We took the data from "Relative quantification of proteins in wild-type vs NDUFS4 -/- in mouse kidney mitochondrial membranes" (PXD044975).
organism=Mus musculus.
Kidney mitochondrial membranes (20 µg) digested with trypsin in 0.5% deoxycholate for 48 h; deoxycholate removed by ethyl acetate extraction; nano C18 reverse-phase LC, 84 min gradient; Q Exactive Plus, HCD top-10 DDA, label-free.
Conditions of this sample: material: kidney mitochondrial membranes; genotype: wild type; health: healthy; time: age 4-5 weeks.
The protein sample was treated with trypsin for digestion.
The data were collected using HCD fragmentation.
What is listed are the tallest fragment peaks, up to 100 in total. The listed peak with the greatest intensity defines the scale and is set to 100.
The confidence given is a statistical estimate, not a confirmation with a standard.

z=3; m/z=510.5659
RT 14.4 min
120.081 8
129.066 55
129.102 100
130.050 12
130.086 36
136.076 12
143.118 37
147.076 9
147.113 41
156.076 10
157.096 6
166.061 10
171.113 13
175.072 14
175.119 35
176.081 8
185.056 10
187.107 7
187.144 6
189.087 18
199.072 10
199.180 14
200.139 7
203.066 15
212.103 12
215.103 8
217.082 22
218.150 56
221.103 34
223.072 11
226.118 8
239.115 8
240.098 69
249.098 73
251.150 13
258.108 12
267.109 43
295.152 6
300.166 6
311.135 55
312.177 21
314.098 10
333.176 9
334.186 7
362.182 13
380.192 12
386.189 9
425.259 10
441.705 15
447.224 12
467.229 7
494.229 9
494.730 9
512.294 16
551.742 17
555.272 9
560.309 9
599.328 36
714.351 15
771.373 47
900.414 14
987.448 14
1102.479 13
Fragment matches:
175.119	y1
312.177	y2
425.259	y3
512.294	y4
599.328	y5
300.166	y5++
714.351	y6
771.373	y7
386.189	y7++
900.414	y8
987.448	y9
494.229	y9++
1102.479	y10
551.742	y10++
258.108	b2
295.152	y2-NH3
441.705	y8-H2O++
240.098	b2-H2O
311.135	b3-H2O
494.730	y9++ M+1
Candidates:
1) EQAVDSEGDSSLHR [secure]
Molecular formula: C60H96N20O27
Monoisotopic mass: 1528.6754 Da
Mass error: +0.3 ppm
Source protein: Endosomal/lysosomal proton channel TMEM175 (Tmem175, Q9CXY1)
Protein positions: 8-21
Taxon: Mus musculus
Specificity: one end was not made by the enzyme
Stretches of unproven order: E1-Q2, A3-V4